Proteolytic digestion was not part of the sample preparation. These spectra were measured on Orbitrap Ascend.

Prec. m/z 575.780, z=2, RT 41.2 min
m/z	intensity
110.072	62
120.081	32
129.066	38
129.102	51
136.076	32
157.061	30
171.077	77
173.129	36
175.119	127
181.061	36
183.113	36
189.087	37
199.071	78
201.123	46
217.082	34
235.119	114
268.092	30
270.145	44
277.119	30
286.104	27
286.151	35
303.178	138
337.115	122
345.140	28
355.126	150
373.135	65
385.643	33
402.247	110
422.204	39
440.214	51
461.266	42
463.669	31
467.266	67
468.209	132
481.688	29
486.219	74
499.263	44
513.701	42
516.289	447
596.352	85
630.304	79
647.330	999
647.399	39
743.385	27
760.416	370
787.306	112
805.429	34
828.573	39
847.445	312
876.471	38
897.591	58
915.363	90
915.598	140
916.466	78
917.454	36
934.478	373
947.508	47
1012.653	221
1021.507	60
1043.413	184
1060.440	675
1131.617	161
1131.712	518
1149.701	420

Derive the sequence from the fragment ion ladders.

Precursor m/z 575.780 at 2+ works out to 1149.545 Da neutral mass.

From the C-terminus, the y series, with water plus one proton (19.018) as its origin:
y1 175.119: +156.101 = R
y2 303.178: +128.059 = Q
y3 402.247: +99.069 = V
y4 516.289: +114.042 = N
y5 647.330: +131.041 = M
y6 760.416: +113.086 = L/I
y7 847.445: +87.029 = S
y8 934.478: +87.033 = S
y9 1021.507: +87.029 = S
From the final y ion to the full peptide (MH+): 129.05 = E

Match: ESSSLMNVQR, calculated mass 1149.545 Da. The mass differences alone cannot distinguish L from I.

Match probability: 99%
Annotation: 175.12 [y(1)+ +R], 303.18 [y(2)+ +Q], 402.25 [y(3)+ +V], 516.29 [y(4)+ +N], 647.33 [y(5)+ +M], 760.42 [y(6)+ +L], 847.45 [y(7)+ +S], 934.48 [y(8)+ +S], 1021.51 [y(9)+ +S], 217.08 [b(2)+ +ES], 286.15 [y(2)-NH3+], 499.26 [y(4)-NH3+], 630.30 [y(5)-NH3+], 743.39 [y(6)-NH3+], 916.47 [y(8)-H2O+], 917.45 [y(8)-NH3+], 199.07 [b(2)-H2O+], 286.10 [b(3)-H2O+], 373.14 [b(4)-H2O+], 486.22 [b(5)-H2O+], 189.09 [a(2)+], 173.13 [int(SL-CO)], 183.11 [int(SL-H2O)], 201.12 [int(SL)]